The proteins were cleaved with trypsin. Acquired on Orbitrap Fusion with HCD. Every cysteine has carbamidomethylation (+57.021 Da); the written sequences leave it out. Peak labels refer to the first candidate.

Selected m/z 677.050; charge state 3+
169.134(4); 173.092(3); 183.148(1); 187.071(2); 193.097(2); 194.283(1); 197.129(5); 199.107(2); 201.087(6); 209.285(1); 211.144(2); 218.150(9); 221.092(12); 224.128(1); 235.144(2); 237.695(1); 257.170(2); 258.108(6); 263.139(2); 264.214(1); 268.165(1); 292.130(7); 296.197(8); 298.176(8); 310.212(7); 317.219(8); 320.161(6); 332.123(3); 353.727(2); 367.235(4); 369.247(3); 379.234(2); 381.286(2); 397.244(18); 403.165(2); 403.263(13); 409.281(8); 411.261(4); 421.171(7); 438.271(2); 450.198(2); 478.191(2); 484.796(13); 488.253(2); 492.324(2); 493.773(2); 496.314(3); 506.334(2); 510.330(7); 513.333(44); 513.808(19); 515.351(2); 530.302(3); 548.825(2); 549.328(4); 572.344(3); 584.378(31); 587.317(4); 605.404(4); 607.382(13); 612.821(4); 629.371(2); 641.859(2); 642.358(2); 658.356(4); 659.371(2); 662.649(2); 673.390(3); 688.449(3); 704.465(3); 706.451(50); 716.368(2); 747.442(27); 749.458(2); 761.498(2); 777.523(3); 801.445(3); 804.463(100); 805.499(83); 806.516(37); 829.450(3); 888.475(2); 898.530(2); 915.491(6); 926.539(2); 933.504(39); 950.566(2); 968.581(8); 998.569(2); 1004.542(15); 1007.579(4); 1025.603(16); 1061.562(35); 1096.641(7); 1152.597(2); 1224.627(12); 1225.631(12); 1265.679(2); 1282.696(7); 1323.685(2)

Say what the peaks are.
- 169.13: int(PV-CO)
- 173.09: int(AE-CO)
- 183.15: int(PL-CO)
- 187.07: int(EG)
- 193.10: int(YG-CO)
- 197.13: int(PV)
- 199.11: b2
- 201.09: int(AE)
- 211.14: int(PL)
- 218.15: y2
- 221.09: int(YG)
- 235.14: int(VY-CO)
- 257.17: y5²⁺
- 258.11: int(GAE)
- 263.14: int(VY)
- 268.17: int(APV)
- 292.13: int(YGA)
- 296.20: int(PVV)
- 298.18: b3
- 310.21: int(VPL)
- 317.22: y3
- 320.16: int(VYG)
- 367.24: int(APVV)
- 369.25: a4
- 379.23: b4-H2O
- 397.24: b4
- 409.28: int(VVPL)
- 421.17: int(YGAE)
- 493.77: y10-H2O²⁺
- 496.31: y5-NH3
- 506.33: int(PVVPL)
- 572.34: int(PLVVY)
- 584.38: y6
- 605.40: int(PVVPLV)
- 607.38: b6
- 612.82: y12²⁺
- 706.45: b7
- 747.44: y7
- 804.46: y8
- 915.49: y9-H2O
- 933.50: y9
- 950.57: b9-H2O
- 968.58: b9
- 1004.54: y10
- 1025.60: b10
- 1061.56: y11
- 1096.64: b11
- 1224.63: y12
- 1225.63: y12+i
- 1282.70: b13
- 1323.69: y13

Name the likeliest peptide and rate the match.
TPVVPLVVYGAEGYAPVVAK
Reliability: 98%

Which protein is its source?
Putative 2-aminoethylphosphonate-binding periplasmic protein (phnS, A0A0D8FUI5), residues 41 to 60.